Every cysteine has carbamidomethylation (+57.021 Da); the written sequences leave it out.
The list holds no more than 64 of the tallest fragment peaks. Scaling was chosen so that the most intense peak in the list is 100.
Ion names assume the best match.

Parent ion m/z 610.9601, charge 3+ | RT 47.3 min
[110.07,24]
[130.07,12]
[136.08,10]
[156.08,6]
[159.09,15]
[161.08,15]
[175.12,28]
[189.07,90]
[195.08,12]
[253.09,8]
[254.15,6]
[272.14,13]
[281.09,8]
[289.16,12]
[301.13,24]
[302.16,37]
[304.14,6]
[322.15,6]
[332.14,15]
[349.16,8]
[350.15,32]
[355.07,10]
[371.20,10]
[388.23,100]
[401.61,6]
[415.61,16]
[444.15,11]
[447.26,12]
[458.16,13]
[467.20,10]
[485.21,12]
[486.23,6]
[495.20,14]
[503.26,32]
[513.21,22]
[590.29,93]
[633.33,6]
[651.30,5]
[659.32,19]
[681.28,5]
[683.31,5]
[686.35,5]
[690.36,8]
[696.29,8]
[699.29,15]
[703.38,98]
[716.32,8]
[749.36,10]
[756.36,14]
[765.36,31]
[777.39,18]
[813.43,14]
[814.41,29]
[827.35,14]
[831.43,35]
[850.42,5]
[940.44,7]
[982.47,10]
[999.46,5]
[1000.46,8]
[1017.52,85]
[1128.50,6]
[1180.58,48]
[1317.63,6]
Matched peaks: 175.12 = y1; 289.16 = y2; 388.23 = y3; 503.26 = y4; 590.29 = y5; 703.38 = y6; 831.43 = y7; 1017.52 = y8; 1180.58 = y9; 1317.63 = y10; 659.32 = y10^2+; 765.36 = y12^2+; 850.42 = y14^2+; 189.07 = b2; 302.16 = b3; 651.30 = b6; 1128.50 = b9; 272.14 = y2-NH3; 371.20 = y3-NH3; 486.23 = y4-NH3; 686.35 = y6-NH3; 813.43 = y7-H2O; 814.41 = y7-NH3; 756.36 = y12-H2O^2+; 161.08 = a2; 253.09 = int. N(deam)H; 301.13 = int. HY; 350.15 = int. PN(deam)H; 513.21 = int. PN(deam)HY; 699.29 = int. PN(deam)HYW; 827.35 = int. PN(deam)HYWQ; 110.07 = imm H; 136.08 = imm Y; 159.09 = imm W
Proposed peptide: MGLPN(deam)HYWQLSDVNR
P(correct): 0.99
Error: +3.6 ppm
Explained intensity: 78%
Protein: Phosphatidylinositol-3-phosphate phosphatase MTMR7 (MTMR7, Q9Y216)
Location: 139-153
Neutral mass: 1829.858 Da
Stretches of unproven order: P4-N5

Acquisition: The sample originates from Homo sapiens. The proteins were cleaved with trypsin. Frag. method: HCD.